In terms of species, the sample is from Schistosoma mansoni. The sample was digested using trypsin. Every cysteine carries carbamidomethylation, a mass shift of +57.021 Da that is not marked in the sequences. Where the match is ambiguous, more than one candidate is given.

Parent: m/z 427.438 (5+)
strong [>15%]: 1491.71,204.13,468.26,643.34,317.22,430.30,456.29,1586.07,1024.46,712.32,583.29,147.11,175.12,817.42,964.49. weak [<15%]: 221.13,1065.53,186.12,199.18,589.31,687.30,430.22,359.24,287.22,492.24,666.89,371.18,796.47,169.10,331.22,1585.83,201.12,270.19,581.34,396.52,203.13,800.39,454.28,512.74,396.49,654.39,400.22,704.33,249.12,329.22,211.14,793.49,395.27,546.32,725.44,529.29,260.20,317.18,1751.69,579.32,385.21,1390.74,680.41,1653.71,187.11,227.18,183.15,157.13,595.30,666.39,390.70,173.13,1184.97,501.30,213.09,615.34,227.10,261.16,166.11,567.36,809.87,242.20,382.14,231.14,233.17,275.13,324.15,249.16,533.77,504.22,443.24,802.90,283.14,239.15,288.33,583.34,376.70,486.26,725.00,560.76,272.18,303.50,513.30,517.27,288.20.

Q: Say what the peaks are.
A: 147.11: y1, 204.13: y2, 317.22: y3, 430.30: y4, 270.19: b2, 430.22: b3, 529.29: b4, 643.34: b5, 390.70: b6²⁺, 1024.46: b8, 512.74: b8²⁺, 1491.71: b12, 802.90: b13²⁺, 186.12: y2-H2O, 187.11: y2-NH3, 504.22: b8-NH3²⁺, 242.20: a2, 501.30: a4, 615.34: a5, 199.18: internal-LL-CO, 213.09: internal-PD, 227.18: internal-LL, 382.14: internal-HED, 468.26: internal-DVRP

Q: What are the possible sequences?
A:
* RLCVNHEDVRPDIVLLGK 99%